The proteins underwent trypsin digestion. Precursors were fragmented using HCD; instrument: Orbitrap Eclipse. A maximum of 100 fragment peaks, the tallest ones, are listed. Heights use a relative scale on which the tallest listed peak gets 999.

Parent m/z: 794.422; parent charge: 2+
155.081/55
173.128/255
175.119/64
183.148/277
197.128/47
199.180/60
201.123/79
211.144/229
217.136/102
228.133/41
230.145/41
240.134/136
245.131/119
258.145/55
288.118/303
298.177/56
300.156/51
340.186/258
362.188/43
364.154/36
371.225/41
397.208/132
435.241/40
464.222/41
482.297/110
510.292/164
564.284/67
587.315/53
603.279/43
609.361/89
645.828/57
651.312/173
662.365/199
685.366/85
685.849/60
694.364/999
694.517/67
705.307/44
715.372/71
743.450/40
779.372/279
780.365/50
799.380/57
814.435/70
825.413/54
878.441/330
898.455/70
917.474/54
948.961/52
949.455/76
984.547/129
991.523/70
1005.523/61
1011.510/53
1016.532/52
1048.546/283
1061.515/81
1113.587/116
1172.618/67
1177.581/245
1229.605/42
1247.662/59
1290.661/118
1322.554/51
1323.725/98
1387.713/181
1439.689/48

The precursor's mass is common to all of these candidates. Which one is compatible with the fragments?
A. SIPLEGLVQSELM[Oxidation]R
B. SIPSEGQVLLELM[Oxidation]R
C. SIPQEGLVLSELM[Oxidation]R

Pick A, SIPLEGLVQSELM[Oxidation]R.

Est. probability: 99%
Peaks accounted for:
m/z 694.364: y12 2+
m/z 878.441: y7
m/z 1048.546: y9
m/z 779.372: y6
m/z 183.148: internal IP-CO
m/z 340.186: internal PLE
m/z 173.128: a2
m/z 1177.581: y10
m/z 211.144: internal IP
m/z 662.365: y12-CH4SO 2+
m/z 1387.713: y12
m/z 651.312: y5
m/z 510.292: internal PLEGL
m/z 397.208: internal PLEG
m/z 984.547: y9-CH4SO
m/z 1290.661: y11
m/z 1113.587: y10-CH4SO
m/z 1323.725: y12-CH4SO
m/z 609.361: internal PLEGLV
m/z 685.366: y12-H2O 2+
m/z 201.123: b2
m/z 715.372: y6-CH4SO
m/z 814.435: y7-CH4SO
m/z 991.523: y8
m/z 564.284: y4
m/z 175.119: y1
m/z 685.849: y12-NH3 2+
m/z 298.177: b3
m/z 587.315: y5-CH4SO
m/z 300.156: internal LEG
m/z 228.133: internal VQ
m/z 435.241: y3